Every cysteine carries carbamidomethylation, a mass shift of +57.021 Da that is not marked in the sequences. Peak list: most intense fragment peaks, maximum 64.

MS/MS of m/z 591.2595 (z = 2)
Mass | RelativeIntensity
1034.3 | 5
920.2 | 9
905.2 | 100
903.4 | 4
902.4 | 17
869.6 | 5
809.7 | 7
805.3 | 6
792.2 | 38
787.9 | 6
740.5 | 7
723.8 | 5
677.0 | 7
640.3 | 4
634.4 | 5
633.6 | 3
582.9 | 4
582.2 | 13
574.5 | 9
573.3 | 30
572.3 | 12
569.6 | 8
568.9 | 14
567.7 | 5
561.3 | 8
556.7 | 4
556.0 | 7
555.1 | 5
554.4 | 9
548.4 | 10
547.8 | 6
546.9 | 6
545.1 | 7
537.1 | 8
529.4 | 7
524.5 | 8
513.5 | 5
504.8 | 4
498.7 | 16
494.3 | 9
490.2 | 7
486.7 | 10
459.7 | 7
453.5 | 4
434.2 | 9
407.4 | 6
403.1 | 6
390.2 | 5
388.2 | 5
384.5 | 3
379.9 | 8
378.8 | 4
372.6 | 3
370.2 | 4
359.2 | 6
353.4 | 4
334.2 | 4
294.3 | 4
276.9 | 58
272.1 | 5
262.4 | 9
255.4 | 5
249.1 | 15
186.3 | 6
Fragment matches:
434.2	y4
677.0	y6
792.2	y7
905.2	y8
1034.3	y9
276.9	b2
390.2	b3
805.3	b7
920.2	b8
902.4	b8-H2O
249.1	a2
582.2	precursor-H2O++
What it could be:
1. FELDENGDSR (prob. 0.99)
Modified residues: none
Chemical formula: C48H72N14O21
Bonds covered: 7 of 9
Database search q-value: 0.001
Protein: Glutamate synthase (NADH) large subunit (C8U37_10539, A0A2T5IMV9)
Residues: 922-931
Species: Trichococcus patagoniensis
Measured neutral mass: 1180.504 Da

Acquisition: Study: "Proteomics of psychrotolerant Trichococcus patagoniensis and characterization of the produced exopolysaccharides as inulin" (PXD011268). The biological source of the sample is Trichococcus patagoniensis. The sample: strain: DSM 18806T; material: cells; treatment: growth at 0 °C; extract: French press lysate, in-gel tryptic digest; fraction: gel slice a. Proteolysis was carried out with trypsin. Spectra from LTQ Orbitrap, fragmentation method CID. Fragment m/z values are accurate only to about 0.5.